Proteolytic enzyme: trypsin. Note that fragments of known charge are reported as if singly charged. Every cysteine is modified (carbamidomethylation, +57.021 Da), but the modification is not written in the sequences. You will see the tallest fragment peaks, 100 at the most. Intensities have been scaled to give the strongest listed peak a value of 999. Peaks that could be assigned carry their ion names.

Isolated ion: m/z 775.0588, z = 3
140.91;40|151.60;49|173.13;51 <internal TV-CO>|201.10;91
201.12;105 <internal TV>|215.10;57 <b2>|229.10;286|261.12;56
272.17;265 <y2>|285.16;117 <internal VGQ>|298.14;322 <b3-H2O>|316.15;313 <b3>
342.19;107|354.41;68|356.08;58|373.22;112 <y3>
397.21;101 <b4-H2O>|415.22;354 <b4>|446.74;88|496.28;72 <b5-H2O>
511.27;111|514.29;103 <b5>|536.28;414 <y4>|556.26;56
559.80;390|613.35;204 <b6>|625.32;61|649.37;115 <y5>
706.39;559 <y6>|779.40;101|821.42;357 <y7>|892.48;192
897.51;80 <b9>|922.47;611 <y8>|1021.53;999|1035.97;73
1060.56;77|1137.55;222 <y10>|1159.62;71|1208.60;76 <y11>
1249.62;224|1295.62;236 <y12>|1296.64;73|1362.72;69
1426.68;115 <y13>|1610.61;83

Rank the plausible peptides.
VDTVVVGQVMSASQTDGIYTPR
Probability correct: 0.99